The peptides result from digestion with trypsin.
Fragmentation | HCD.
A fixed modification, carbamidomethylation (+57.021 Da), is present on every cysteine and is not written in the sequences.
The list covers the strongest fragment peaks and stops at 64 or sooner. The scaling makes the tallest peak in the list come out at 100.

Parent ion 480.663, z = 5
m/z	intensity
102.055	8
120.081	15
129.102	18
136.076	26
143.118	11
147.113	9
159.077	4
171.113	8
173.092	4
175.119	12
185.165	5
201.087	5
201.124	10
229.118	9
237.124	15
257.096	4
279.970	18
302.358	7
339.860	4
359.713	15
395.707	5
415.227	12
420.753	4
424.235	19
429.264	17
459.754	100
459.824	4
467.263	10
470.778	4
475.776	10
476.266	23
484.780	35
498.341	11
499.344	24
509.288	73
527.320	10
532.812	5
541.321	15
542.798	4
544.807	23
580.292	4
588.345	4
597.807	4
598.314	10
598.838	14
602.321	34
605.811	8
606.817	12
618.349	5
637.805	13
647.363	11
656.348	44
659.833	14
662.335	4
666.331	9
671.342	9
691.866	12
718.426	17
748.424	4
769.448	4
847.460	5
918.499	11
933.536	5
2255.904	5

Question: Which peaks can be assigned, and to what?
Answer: 147.11 (y1), 718.43 (y6), 359.71 (y6²⁺), 847.46 (y7), 424.24 (y7²⁺), 918.50 (y8), 459.75 (y8²⁺), 509.29 (y9²⁺), 339.86 (y9³⁺), 544.81 (y10²⁺), 602.32 (y11²⁺), 659.83 (y12²⁺), 769.45 (b6), 420.75 (b7²⁺), 484.78 (b8²⁺), 541.32 (b9²⁺), 598.84 (b10²⁺), 656.35 (b11²⁺), 691.87 (b12²⁺), 129.10 (y1-H2O), 415.23 (y3-NH3), 475.78 (b8-H2O²⁺), 476.27 (b8-NH3²⁺), 532.81 (b9-NH3²⁺), 143.12 (AV-CO internal), 159.08 (AS internal), 171.11 (AV internal), 173.09 (EA-CO internal), 201.09 (EA internal), 201.12 (LD-CO internal), 229.12 (LD internal), 102.06 (immonium E)

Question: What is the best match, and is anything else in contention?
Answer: LRKELEAQLDDAVAEASKERK (prob. 99%)